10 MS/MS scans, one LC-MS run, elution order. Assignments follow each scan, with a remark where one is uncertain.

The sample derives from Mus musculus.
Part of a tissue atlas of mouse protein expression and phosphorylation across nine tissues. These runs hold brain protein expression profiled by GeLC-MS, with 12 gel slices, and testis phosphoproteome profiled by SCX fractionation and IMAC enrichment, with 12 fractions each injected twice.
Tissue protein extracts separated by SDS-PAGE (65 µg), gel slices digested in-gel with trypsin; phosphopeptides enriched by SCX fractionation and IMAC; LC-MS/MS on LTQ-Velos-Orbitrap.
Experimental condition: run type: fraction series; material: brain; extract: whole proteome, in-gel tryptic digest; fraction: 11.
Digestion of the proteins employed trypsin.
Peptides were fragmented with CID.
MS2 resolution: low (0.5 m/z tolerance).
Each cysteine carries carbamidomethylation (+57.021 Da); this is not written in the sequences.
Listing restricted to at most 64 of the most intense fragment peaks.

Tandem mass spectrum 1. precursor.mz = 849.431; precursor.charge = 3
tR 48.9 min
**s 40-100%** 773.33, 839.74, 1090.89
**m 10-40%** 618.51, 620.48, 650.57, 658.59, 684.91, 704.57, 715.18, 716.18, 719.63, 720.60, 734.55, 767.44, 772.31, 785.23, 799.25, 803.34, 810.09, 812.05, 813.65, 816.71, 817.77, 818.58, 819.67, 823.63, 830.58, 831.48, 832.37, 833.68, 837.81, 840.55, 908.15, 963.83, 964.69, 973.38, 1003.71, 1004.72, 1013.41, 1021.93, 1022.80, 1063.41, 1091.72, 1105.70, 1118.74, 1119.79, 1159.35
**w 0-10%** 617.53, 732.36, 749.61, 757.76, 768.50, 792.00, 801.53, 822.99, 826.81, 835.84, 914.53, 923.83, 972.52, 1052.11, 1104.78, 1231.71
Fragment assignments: y6 at 620.48 | y7 +V at 719.63 | y10 +GQV at 1003.71 | y11 +N[Deamidated] at 1118.74 | y12 +L at 1231.71 | y13++ +H at 684.91 | y14++ +E at 749.61 | y15++ +V at 799.25 | y17++ +AF at 908.15 | y18++ +E at 972.52 | y20++ +HV at 1090.89 | y21++ +H at 1159.35 | y21+++ at 773.33 | b6 at 732.36 | b7 +A at 803.34 | b11++ at 658.59 | b12++ +L at 715.18 | b16++ at 914.53 | y11 M+1 at 1119.79
Peptide matches:
* TQHHVEAFVEHLN[Deamidated]GQVVVSASTR	98%
Mods: deamidation on N13
Chemical formula: C110H172N34O36
Source protein: Large ribosomal subunit protein uL18m (Mrpl18, Q9CQL5)
Order taken from the database: T1-Q2, H4-V5, G14-V16, V18-R23

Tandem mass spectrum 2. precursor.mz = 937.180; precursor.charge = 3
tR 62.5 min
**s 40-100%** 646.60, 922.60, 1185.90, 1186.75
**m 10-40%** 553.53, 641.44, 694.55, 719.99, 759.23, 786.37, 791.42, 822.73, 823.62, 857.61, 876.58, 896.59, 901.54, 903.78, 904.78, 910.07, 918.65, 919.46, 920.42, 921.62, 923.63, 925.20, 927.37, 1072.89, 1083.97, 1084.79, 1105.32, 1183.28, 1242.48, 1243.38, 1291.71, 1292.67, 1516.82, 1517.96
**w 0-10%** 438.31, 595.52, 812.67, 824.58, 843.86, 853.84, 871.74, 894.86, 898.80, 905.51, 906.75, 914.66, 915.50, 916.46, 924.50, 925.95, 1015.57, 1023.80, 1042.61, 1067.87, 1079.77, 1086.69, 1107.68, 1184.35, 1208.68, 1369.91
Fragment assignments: y6 at 641.44 | y12 at 1291.71 | y12++ at 646.60 | y13++ +F at 719.99 | y22++ at 1185.90 | b5 at 438.31 | b21++ at 1084.79 | y17-H2O++ at 894.86 | y15++ or y22+++ at 791.42 | y12 M+1 at 1292.67
Peptide matches:
* GPAVLPEPLKPQ[Deamidated]AAFPQQPSLPTPAQK picked at isotope +1	45%
* GPAVLPEPLKPQAAFPQQPSLPTPAQ[Deamidated]K picked at isotope +1	30%

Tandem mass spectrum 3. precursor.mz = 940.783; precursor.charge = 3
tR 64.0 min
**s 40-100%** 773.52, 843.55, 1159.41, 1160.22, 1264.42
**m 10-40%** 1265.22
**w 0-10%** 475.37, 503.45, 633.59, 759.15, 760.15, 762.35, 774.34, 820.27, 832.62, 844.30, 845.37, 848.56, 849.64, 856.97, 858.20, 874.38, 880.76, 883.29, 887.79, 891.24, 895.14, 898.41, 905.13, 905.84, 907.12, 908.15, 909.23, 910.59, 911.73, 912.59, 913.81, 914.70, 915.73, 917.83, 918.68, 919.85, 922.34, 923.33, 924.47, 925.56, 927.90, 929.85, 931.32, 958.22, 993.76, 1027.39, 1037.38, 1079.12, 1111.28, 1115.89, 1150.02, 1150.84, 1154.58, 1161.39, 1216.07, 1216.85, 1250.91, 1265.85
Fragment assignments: y12 at 1265.85 | y16++ at 849.64 | y21++ at 1111.28 | y22++ +P at 1159.41 | y22+++ at 773.52 | y24++ +PI at 1264.42 | y24+++ at 843.55 | b4 at 503.45
Peptide matches:
* YEPIPFSASMN[Deamidated]ESTPTGITDHIAQGR	45%
* YEPIPFSASMNESTPTGITDHIAQ[Deamidated]GR	20%
* YEPIPFSASMNESTPTGITDHIAQGR picked at isotope +1	5%

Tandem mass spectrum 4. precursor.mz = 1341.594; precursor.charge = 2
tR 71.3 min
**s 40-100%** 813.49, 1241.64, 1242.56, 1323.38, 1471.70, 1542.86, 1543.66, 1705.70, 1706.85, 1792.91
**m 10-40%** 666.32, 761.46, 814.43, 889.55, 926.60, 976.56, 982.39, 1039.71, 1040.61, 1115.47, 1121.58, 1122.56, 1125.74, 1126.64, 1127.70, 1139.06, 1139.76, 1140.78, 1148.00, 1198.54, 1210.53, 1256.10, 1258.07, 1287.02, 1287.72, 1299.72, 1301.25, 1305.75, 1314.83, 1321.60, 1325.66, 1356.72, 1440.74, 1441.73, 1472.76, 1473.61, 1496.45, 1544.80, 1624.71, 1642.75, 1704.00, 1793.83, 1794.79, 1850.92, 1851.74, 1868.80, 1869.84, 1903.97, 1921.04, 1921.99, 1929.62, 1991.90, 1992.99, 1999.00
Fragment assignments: y6 at 666.32 | y7 +F at 813.49 | y8 +L at 926.60 | y9 +L at 1039.71 | y10 +S at 1126.64 | y11 +N[Deamidated] at 1241.64 | y12 +D at 1356.72 | y13 +D at 1471.70 | y14 +A at 1542.86 | y15 +Y at 1705.70 | y16 +S at 1792.91 | y17 +Q at 1921.04 | y18 +A at 1991.90 | y21++ +FQE at 1198.54 | y22++ +D at 1256.10 | y23++ +V at 1305.75 | b7 at 761.46 | b8 +Q at 889.55 | b9 +S at 976.56 | b10 +Y at 1139.76 | b11 +A at 1210.53 | b12 +D at 1325.66 | b13 +D at 1440.74 | b15 +N[Deamidated]S at 1642.75 | b17 +LL at 1868.80 | b10-H2O at 1121.58 | b15-H2O at 1624.71 | b17-H2O at 1850.92 | b18-NH3 at 1999.00 | y7 M+1 at 814.43 | y9 M+1 at 1040.61 | y10 M+1 at 1127.70 | b10 M+1 at 1140.78 | y11 M+1 at 1242.56 | b13 M+1 at 1441.73 | y13 M+1 at 1472.76 | y15 M+1 at 1706.85 | y16 M+1 at 1793.83 | b17-H2O M+1 at 1851.74 | b17 M+1 at 1869.84 | y18 M+1 at 1992.99
Peptide matches:
* AVDFQEAQSYADDN[Deamidated]SLLFMETSAK picked at isotope +1	90%
Mods: deamidation on N14
Chemical formula: C116H173N27O44S
Source protein: Ras-related protein Rab-5A (Rab5a, Q9CQD1)
Order taken from the database: F4-E6, M19-K24

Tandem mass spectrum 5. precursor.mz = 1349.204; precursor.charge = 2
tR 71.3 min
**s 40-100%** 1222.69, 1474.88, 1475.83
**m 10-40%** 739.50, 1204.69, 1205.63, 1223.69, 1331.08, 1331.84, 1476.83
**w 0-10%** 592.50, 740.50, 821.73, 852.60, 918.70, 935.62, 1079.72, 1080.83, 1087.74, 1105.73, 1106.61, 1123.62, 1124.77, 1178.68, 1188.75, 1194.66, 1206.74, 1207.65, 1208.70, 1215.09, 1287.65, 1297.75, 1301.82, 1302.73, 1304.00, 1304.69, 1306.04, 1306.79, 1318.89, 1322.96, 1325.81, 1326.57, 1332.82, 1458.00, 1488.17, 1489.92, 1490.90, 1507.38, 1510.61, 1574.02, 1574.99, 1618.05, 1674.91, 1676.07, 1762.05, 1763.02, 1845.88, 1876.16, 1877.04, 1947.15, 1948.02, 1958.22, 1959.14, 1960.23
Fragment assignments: y5 at 592.50 | y6 +F at 739.50 | y7 +L at 852.60 | y9 +NL at 1079.72 | y10 +Q at 1207.65 | y11 +V at 1306.79 | y13 +PA at 1474.88 | y14 +V at 1574.02 | y16 +ST at 1762.05 | y17 +N at 1876.16 | y18 +A at 1947.15 | b9 at 935.62 | b12 +STV at 1222.69 | b15 +PAV at 1489.92 | b16 +Q at 1618.05 | b19 +NLL at 1958.22 | b9-NH3 at 918.70 | b11-H2O at 1105.73 | b12-H2O at 1204.69 | b13-H2O at 1301.82 | y6 M+1 at 740.50 | y9 M+1 at 1080.83 | b12-H2O M+1 at 1205.63 | b12 M+1 at 1223.69 | y13 M+1 at 1475.83 | b15 M+1 at 1490.90 | y16 M+1 at 1763.02 | y17 M+1 at 1877.04 | y18 M+1 at 1948.02
Peptide matches:
* HLVTGQNANSTVPAVQNLLFLCGSR picked at isotope +1	98%
Mods: only the fixed ones
Chemical formula: C116H190N36O36S
Source protein: Glutamine amidotransferase-like class 1 domain-containing protein 1 (Gatd1, Q8BFQ8)
Order taken from the database: H1-N7, S10-T11, P13-A14, N17-L18, L21-R25

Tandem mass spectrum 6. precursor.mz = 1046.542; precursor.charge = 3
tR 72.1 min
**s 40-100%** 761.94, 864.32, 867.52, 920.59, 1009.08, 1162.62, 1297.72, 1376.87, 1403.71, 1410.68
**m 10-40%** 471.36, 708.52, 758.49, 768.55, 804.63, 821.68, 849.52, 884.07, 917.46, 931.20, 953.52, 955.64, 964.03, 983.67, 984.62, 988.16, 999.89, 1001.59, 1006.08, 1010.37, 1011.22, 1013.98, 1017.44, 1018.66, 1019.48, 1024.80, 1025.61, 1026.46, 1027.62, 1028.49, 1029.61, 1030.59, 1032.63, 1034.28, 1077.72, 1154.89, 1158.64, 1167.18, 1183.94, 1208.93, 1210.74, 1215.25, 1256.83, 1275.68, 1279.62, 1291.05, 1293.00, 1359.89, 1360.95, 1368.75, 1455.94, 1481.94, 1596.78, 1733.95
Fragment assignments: y10 at 1210.74 | y11 +S at 1297.72 | y12 +I at 1410.68 | y13 +W at 1596.78 | y14 +H at 1733.95 | y14++ at 867.52 | y16++ +LK at 988.16 | y20++ at 1215.25 | y23++ +PPE at 1376.87 | b6 at 708.52 | b10 at 1162.62 | b11 +L at 1275.68 | b12 +K at 1403.71 | b14++ +HW at 864.32 | b15++ +I at 920.59 | b16++ +S at 964.03 | b19++ +YNE at 1167.18 | b23++ at 1368.75 | b25++ +LL at 1481.94 | b13-H2O++ at 761.94 | b23-H2O++ at 1359.89 | y21++ or y11-H2O at 1279.62
Peptide matches:
* RVEPPELPEDLKHWISYNETSSQLLR picked at isotope +1	99%
Mods: none
Chemical formula: C140H218N38O44
Source protein: Protein THEM6 (Them6, Q80ZW2)
Order taken from the database: R1-E3, P4-E6, L7-D10, Y17-E19, T20-Q23

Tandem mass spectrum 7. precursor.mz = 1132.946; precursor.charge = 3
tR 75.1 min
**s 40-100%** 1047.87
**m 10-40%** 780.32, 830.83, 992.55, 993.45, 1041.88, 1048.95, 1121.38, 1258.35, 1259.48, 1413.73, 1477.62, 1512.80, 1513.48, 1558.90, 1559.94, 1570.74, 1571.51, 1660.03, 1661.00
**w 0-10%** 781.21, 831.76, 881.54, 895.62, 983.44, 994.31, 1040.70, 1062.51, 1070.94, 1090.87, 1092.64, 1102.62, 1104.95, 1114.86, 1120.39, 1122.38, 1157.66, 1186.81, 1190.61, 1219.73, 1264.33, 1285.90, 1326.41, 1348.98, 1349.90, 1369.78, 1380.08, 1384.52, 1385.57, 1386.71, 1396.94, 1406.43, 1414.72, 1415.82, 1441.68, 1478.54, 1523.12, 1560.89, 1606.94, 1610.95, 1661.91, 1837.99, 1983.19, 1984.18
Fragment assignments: y11 at 1219.73 | y14 +PLE at 1558.90 | y14++ at 780.32 | y15 +T at 1660.03 | y15++ at 830.83 | y18 +PLI at 1983.19 | y18++ at 992.55 | y19++ +V at 1041.88 | y23++ at 1258.35 | y29++ at 1570.74 | b9 at 881.54 | b14 at 1413.73 | b18 at 1837.99 | b24++ at 1264.33 | y10-H2O at 1102.62 | b29++ or y28-H2O++ at 1512.80 | b14 M+1 at 1414.72 | y14 M+1 at 1559.94 | y15 M+1 at 1661.00 | y18 M+1 at 1984.18
Peptide matches:
* GAKPPSVEDGFQTVPLITPLEVNHLQLAAPEK picked at isotope +1	40%
* GAKPPSVEDGFQTVPLITPLEVN[Deamidated]HLQLAAPEK	30%
* GAKPPSVEDGFQTVPLITPLEVNHLQ[Deamidated]LAAPEK	15%
Source protein: Neuronal vesicle trafficking-associated protein 2 (Nsg2, P47759)

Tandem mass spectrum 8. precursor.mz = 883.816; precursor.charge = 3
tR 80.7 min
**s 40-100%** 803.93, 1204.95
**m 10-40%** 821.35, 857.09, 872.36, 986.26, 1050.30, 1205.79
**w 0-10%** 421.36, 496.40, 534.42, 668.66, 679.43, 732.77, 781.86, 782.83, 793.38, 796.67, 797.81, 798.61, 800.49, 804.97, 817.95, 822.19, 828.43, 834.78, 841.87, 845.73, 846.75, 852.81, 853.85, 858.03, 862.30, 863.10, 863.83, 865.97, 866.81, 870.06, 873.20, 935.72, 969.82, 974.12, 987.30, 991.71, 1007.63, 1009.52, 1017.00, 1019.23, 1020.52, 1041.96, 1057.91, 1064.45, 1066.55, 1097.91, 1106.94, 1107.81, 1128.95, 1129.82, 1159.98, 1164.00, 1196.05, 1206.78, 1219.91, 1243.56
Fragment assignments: y16++ at 821.35 | y19++ +TNN[Deamidated] at 986.26 | y20++ +Q at 1050.30 | y21++ +L at 1106.94 | y23++ +PV at 1204.95 | y23+++ at 803.93 | b6 at 679.43 | b9 +TNN[Deamidated] at 1009.52 | b10 +G at 1066.55
Peptide matches:
* QIPVLQTNN[Deamidated]GPSLM[Oxidation]GLSTIATHLVK	85%
* QIPVLQTN[Deamidated]NGPSLM[Oxidation]GLSTIATHLVK	10%
Mods: deamidation on N9 and oxidation on M14
Chemical formula: C116H197N31O37S
Source protein: Eukaryotic translation elongation factor 1 epsilon-1 (Eef1e1, Q9D1M4)
Order taken from the database: Q1-I2, P3-V4, T7-N9, P11-K25

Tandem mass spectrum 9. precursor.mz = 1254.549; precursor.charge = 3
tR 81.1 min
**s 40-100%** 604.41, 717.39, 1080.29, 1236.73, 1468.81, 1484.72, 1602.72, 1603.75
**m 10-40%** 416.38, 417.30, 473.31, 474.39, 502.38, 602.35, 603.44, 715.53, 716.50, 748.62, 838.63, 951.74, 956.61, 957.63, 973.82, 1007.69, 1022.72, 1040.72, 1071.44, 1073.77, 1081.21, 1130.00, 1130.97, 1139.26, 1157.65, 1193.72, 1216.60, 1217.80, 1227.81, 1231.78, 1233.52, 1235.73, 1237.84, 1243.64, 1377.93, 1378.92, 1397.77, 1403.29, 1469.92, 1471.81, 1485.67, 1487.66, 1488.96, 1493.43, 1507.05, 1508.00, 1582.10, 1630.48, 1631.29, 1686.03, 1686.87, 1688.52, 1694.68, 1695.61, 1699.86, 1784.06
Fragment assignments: y4 at 502.38 | y6 +FV at 748.62 | y8 +CV at 1007.69 | y10 +GE at 1193.72 | y12 +GM[Oxidation] at 1397.77 | y13 +S at 1484.72 | y19++ at 1080.29 | y25++ at 1403.29 | b8 at 956.61 | b11 +N[Deamidated]GD at 1243.64 | b13 +PF at 1487.66 | b14 +D at 1602.72 | b15 +P at 1699.86 | b20++ at 1139.26 | b25++ at 1377.93 | b27++ +CV at 1507.05 | b29++ +FV at 1630.48 | b30++ +E at 1694.68 | b19-H2O++ at 1073.77 | b30-H2O++ at 1686.03 | b8 M+1 at 957.63 | y13 M+1 at 1485.67 | b14 M+1 at 1603.75
Peptide matches:
* VGDDFHWVN[Deamidated]GDPFDPDTFTISGM[Oxidation]GECVFVEPTR picked at isotope +1	90%
Mods: deamidation on N9 and oxidation on M23
Chemical formula: C167H234N40O56S2
Source protein: C-type lectin domain family 2 member L (Clec2l, P0C7M9)
Order taken from the database: V1-V8, N9-D11, P12-F13, D16-I20, G22-M23, G24-E25, C26-V27, F28-V29, P31-R33

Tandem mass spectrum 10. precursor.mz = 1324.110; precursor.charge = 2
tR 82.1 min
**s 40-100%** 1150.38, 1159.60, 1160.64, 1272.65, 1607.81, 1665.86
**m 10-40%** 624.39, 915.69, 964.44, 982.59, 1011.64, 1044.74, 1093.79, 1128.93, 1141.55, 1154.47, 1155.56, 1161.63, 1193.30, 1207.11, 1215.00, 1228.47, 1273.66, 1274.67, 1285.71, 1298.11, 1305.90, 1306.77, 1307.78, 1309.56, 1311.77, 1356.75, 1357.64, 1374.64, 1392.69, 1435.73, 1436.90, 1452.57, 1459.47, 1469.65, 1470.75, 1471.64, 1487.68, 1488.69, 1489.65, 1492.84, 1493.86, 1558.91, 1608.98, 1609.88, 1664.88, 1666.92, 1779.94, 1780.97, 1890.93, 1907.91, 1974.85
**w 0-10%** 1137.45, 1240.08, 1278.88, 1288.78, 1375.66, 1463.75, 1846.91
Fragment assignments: y8 at 915.69 | y9 +E at 1044.74 | y10 +D at 1159.60 | y11 +I at 1272.65 | y12 +Y at 1435.73 | y13 +G at 1492.84 | y14 +N[Deamidated] at 1607.81 | y15 +G at 1664.88 | y16 +D at 1779.94 | y17 +Q at 1907.91 | y19++ +YD at 1093.79 | y20++ +L at 1150.38 | b5 at 624.39 | b8 +DQD at 982.59 | b10 +GN[Deamidated] at 1154.47 | b12 +GY at 1374.64 | b13 +I at 1487.68 | b17 at 1974.85 | y17-NH3 at 1890.93 | b8-H2O at 964.44 | b10-NH3 at 1137.45 | b12-H2O at 1356.75 | b13-H2O at 1469.65 | a9 at 1011.64 | b10 M+1 at 1155.56 | y10 M+1 at 1160.64 | y11 M+1 at 1273.66 | b12 M+1 at 1375.66 | y12 M+1 at 1436.90 | b13-H2O M+1 at 1470.75 | b13 M+1 at 1488.69 | y13 M+1 at 1493.86 | y14 M+1 at 1608.98 | y16 M+1 at 1780.97
Peptide matches:
* AFELYDQDGN[Deamidated]GYIDENELDALLK picked at isotope +1	90%
Mods: deamidation on N10
Chemical formula: C117H172N26O44
Source protein: Calbindin (Calb1, P12658)
Order taken from the database: A1-E3, N16-E17, L18-K23